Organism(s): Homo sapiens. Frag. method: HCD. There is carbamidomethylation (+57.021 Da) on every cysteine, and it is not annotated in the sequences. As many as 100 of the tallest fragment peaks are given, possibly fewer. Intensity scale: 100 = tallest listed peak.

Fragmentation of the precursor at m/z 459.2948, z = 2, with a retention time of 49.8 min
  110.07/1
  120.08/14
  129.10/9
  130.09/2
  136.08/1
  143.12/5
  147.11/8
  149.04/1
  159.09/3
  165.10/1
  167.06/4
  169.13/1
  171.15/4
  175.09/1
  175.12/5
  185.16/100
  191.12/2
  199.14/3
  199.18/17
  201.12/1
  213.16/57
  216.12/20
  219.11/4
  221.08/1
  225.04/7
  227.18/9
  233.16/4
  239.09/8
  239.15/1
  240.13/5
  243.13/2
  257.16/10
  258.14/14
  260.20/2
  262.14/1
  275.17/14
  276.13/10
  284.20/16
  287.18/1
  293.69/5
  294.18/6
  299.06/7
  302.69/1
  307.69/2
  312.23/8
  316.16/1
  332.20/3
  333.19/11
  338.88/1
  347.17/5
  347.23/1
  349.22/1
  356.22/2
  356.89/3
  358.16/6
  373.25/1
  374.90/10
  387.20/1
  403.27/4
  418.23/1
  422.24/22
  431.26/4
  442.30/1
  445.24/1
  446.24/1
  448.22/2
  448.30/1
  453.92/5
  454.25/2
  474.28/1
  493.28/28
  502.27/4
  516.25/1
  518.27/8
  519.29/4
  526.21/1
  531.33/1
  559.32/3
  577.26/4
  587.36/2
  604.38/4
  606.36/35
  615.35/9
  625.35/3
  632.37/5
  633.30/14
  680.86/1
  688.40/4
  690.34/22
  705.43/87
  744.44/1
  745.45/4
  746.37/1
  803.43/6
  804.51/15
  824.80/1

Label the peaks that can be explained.
147.11,y1 +K
275.17,y2 +Q
422.24,y3 +F
493.28,y4 +A
606.36,y5 +L
705.43,y6 +V
213.16,b2 +IV
312.23,b3 +V
129.10,y1-H2O
130.09,y1-NH3
257.16,y2-H2O
258.14,y2-NH3
688.40,y6-NH3
185.16,a2
171.15,internal-VV-CO
191.12,internal-AF-CO
199.14,internal-VV
219.11,internal-AF
276.13,internal-FQ
284.20,internal-VLA
332.20,internal-LAF
347.17,internal-AFQ
431.26,internal-VLAF
120.08,Imm-F

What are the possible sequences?
IVVLAFQK
Match probability: 99%

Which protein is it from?
T-cell surface glycoprotein CD4 (CD4, P01730), residues 199 to 206.

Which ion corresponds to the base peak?
You are looking at a2 at m/z 185.16, which corresponds to the first 2 residues (IV), charge 1+, minus CO.

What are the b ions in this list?
b2 and b3.